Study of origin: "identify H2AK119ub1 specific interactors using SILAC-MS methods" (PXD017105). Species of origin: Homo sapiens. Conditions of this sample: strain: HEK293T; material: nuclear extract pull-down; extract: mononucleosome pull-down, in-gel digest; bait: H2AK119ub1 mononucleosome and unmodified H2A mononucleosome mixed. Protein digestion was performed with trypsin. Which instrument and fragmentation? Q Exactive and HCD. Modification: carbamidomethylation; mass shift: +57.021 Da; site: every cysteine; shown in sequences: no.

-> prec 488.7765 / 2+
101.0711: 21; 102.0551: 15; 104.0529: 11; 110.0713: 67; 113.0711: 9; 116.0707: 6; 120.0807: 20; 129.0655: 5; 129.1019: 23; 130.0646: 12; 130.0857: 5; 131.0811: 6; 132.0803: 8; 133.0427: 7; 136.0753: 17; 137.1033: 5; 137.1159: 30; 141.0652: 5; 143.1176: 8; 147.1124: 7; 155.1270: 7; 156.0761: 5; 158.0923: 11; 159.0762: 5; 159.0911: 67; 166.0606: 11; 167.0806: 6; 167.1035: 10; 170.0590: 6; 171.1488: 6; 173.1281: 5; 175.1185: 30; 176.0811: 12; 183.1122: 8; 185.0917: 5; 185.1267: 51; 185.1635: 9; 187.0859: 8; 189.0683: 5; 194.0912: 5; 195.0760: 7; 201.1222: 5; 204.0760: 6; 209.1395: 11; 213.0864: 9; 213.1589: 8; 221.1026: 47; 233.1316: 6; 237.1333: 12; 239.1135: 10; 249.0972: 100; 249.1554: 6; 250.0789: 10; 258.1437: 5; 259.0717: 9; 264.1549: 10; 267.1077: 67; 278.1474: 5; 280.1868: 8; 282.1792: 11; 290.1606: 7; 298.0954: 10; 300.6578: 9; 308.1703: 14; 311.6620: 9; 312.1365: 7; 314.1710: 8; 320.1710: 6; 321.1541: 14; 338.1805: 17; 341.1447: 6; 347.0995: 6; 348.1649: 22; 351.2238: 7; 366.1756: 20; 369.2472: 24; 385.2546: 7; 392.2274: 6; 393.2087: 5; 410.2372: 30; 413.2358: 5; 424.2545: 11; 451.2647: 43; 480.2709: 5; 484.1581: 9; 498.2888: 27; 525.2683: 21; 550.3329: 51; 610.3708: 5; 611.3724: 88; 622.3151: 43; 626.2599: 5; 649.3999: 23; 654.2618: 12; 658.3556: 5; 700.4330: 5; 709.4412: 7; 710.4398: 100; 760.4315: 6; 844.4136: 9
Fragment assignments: 102.0551 (a1), 110.0713 (imm. H), 185.1267 (y1), 239.1135 (a2), 249.0972 (b2-H2O), 267.1077 (b2), 314.1710 (int(IEA)), 338.1805 (a3), 348.1649 (b3-H2O), 366.1756 (b3), 369.2472 (y3), 413.2358 (int(VIEA)), 424.2545 (y7^2), 498.2888 (y4), 611.3724 (y5), 710.4398 (y6)
Suggested sequence: EHVIEALR[Label:13C(6)15N(4)] (0.99)
Modified residues: a heavy SILAC label on R8
Precursor mass error: +0.8 ppm
Share of listed intensity explained: 39%
Bond coverage: 6 of 7
Observed mass: 975.538 Da
Order not shown by the fragments: A6-L7